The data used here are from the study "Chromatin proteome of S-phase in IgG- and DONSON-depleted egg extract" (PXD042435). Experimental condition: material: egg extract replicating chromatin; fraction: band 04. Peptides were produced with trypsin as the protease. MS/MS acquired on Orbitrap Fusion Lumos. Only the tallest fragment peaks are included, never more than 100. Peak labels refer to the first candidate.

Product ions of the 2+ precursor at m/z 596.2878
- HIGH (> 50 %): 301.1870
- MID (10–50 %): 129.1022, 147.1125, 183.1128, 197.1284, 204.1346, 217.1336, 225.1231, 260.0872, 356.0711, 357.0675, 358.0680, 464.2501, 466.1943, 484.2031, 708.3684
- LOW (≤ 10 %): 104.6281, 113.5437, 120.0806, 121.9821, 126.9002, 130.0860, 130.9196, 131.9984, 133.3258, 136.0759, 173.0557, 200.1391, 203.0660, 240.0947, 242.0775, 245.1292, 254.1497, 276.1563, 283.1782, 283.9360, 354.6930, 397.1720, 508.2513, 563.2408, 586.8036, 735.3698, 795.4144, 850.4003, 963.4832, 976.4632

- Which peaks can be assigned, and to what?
  147.1125 -> y1, 204.1346 -> y2, 301.1870 -> y3, 464.2501 -> y4, 708.3684 -> y6, 354.6930 -> y6^2, 225.1231 -> b2, 397.1720 -> b4, 484.2031 -> b5, 129.1022 -> y1-H2O, 130.0860 -> y1-NH3, 283.1782 -> y3-H2O, 466.1943 -> b5-H2O, 563.2408 -> b6-H2O, 197.1284 -> a2, 254.1497 -> a3, 173.0557 -> internal GD, 203.0660 -> internal DS, 217.1336 -> internal PF-CO, 242.0775 -> internal GDS-H2O, 245.1292 -> internal PF, 260.0872 -> internal GDS, 120.0806 -> imm. F, 136.0759 -> imm. Y

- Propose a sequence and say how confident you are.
  [Gln->pyro-Glu]-QLGDSPFYPGK, 0.99

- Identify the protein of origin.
  Nuclear pore complex protein Nup153 (nup153, Q640Z6), residues 265 to 275 (other genes whose proteins hold it: 3).

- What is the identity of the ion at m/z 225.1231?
  The ion observed at m/z 225.1231 is b2. It represents the first 2 residues (QL), charge 1+.

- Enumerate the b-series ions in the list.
  b2, b4 and b5.